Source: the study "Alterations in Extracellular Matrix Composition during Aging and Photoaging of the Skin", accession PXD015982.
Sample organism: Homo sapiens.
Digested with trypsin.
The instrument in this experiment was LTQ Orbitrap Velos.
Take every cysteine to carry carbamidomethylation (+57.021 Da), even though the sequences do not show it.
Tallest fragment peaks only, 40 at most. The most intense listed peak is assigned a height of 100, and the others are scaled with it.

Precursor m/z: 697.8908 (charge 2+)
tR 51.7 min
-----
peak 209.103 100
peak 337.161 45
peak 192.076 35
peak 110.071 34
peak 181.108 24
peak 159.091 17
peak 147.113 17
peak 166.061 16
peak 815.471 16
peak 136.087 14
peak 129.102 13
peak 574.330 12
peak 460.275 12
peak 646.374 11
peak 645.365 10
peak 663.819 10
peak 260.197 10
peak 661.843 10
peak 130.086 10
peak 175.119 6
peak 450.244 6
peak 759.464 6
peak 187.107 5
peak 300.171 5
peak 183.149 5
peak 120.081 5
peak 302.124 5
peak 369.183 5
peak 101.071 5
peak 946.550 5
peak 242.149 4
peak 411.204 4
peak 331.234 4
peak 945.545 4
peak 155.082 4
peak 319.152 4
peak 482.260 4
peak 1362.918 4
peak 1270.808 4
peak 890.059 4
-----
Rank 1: AHQLWLSVEALK, confident, 99%
PTMs: none | Formula: C65H103N17O17 | Monoisotopic mass: 1393.7718 Da | Precursor error: -3.4 ppm | Share of listed intensity explained: 66% | Cleavages seen: 9 of 11 | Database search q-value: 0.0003 | Precursor neutral mass: 1393.767 Da | Stretches of unproven order: A1-H2, S7-V8
Peaks accounted for:
b2: 209.103
b3: 337.161
Imm-H: 110.071
a2: 181.108
Imm-W: 159.091
y1: 147.113
y1-H2O: 129.102
y4: 460.275
y6: 646.374
y2: 260.197
y1-NH3: 130.086
b4: 450.244
y7: 759.464
internal SV: 187.107
internal LW: 300.171
Imm-Q: 101.071
y8 M+1: 946.550
internal QL: 242.149
y3: 331.234
y8: 945.545
b3-H2O: 319.152